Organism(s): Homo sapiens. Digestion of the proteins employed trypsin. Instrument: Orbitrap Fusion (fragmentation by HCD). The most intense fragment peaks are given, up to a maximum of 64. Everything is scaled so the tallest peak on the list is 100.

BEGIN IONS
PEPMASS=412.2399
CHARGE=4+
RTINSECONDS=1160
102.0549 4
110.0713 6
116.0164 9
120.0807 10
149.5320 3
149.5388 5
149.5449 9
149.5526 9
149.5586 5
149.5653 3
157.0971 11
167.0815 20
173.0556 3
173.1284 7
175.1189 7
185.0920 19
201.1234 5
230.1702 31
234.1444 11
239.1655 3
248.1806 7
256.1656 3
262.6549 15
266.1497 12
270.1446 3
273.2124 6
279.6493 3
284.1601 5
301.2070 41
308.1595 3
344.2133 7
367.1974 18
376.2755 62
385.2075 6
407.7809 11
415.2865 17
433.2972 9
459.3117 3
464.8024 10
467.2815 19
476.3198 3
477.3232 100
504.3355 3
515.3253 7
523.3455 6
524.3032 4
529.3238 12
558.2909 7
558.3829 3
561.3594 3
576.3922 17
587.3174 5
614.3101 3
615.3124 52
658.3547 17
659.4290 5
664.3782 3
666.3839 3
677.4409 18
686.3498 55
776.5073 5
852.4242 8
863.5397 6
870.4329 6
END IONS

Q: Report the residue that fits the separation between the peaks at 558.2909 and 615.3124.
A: The match is glycine (G): gap 57.0215, residue mass 57.0215.

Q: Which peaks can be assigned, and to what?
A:
- y2, 477.3232
- y1, 376.2755
- b5, 686.3498
- b4, 615.3124
- b1, 301.2070
- whole tag, 230.1702
- int. PS-H2O, 167.0815
- int. PS, 185.0920
- y4, 677.4409
- a5, 658.3547
- y3, 576.3922
- int. PSV-H2O, 266.1497
- int. PS-CO, 157.0971
- b7-H2O, 852.4242
- int. VT-CO, 173.1284
- b3, 558.2909
- a1, 273.2124
- y6, 863.5397
- b7, 870.4329
- int. PSVT, 385.2075
- y4-H2O, 659.4290
- int. PSV, 284.1601
- y5, 776.5073
- int. VT, 201.1234
- a4, 587.3174
- y2^2, 239.1655
- y2-H2O, 459.3117
- y3-H2O, 558.3829

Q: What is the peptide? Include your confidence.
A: [+229.1629]-APC[+57.0215]GAPSVTVTK[+229.1629] (secure, 99%)

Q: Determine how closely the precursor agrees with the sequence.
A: The expected m/z is 412.2391, making the error +1.8 ppm.

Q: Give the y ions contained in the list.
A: y1, y2, y3, y4, y5 and y6.